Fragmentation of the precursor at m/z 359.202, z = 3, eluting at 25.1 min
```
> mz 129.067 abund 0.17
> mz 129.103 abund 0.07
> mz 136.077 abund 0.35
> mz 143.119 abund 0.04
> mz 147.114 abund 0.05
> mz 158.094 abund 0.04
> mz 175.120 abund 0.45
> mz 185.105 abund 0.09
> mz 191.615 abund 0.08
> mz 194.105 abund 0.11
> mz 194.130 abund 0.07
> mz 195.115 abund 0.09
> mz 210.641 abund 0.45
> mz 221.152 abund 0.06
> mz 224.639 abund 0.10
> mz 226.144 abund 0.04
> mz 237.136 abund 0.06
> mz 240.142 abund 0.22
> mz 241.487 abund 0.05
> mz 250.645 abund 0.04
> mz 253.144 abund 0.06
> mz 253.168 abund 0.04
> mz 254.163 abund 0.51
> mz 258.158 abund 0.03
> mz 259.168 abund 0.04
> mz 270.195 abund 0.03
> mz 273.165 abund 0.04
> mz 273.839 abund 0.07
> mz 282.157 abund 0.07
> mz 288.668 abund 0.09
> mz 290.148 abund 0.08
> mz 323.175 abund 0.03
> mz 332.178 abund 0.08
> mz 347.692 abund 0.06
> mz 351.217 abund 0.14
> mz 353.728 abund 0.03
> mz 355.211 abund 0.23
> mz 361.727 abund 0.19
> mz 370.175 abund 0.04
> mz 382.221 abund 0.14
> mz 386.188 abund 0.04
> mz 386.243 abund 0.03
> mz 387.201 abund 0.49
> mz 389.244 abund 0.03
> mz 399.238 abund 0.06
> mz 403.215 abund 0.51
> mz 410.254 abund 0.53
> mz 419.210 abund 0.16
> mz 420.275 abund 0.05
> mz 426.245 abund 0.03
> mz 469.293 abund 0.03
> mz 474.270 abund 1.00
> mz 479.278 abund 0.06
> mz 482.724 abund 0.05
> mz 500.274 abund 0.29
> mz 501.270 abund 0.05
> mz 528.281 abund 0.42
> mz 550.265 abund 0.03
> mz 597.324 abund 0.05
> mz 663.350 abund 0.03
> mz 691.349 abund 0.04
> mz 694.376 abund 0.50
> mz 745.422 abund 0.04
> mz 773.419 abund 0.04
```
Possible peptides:
1. GAPRPPPPMR	0.99
Chemical formula: C47H78N16O11S; Calculated mass: 1074.5757 Da; Bond coverage: 6 of 9; Source protein: WD repeat-containing protein 86 (WDR86, Q86TI4); Protein positions: 347-356; Taxon: Homo sapiens; Measured neutral mass: 1074.584 Da
What each peak is:
* 474.270 = y8++
* 254.163 = internal PR
* 403.215 = y3+
* 694.376 = y6+
* 175.120 = y1+
* 500.274 = y4+
* 240.142 = b5++
* 129.067 = b2+
* 382.221 = b4+
* 351.217 = internal PRP
* 195.115 = internal PP
* 288.668 = b6++
* 191.615 = b4++
* 479.278 = b5+
* 347.692 = y6++
* 501.270 = y9-NH3++
* 597.324 = y5+
* 386.188 = y3-NH3+
* 158.094 = y1-NH3+

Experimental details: Sample species: Homo sapiens. Enzymatic digestion was performed using trypsin. Note that fragmentation was by HCD.